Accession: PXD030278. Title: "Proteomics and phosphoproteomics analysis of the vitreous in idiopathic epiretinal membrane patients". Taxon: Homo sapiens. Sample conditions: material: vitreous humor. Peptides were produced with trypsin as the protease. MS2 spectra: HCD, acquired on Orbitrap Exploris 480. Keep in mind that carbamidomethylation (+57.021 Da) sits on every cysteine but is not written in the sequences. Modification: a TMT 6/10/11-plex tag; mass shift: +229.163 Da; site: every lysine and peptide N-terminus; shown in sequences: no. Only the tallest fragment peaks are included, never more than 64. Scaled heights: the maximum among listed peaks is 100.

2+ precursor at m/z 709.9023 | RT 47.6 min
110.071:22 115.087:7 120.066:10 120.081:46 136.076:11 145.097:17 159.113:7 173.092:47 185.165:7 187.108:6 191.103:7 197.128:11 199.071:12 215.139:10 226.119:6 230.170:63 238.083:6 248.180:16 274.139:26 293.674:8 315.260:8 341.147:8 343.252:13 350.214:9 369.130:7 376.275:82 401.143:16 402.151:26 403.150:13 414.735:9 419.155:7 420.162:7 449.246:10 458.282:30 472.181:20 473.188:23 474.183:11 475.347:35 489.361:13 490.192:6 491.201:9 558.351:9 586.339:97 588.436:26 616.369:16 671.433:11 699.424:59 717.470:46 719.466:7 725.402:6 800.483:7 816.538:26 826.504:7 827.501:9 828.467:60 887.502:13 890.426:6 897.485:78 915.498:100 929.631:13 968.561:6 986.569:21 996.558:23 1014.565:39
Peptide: LDQIESVITAT [very high]
PTMs: only the fixed ones | Calculated mass: 1417.7867 Da | Precursor error: +2.3 ppm | Bond coverage: 9 of 10 | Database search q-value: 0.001 | Taxon: Homo sapiens | Peptide ends: one end was not made by the enzyme
Identified fragments: y1 at 120.066 | int. SV-CO at 159.113 | y2-H2O at 173.092 | int. SV at 187.108 | y2 at 191.103 | int. IT-H2O at 197.128 | int. IT at 215.139 | cleaved tag at 230.170 | y3-H2O at 274.139 | a1 at 315.260 | b1 at 343.252 | b2 at 458.282 | a3 at 558.351 | b3 at 586.339 | a4 at 671.433 | b4 at 699.424 | b5 at 828.467 | a6 at 887.502 | b6-H2O at 897.485 | b6 at 915.498 | a7 at 986.569 | b7-H2O at 996.558 | b7 at 1014.565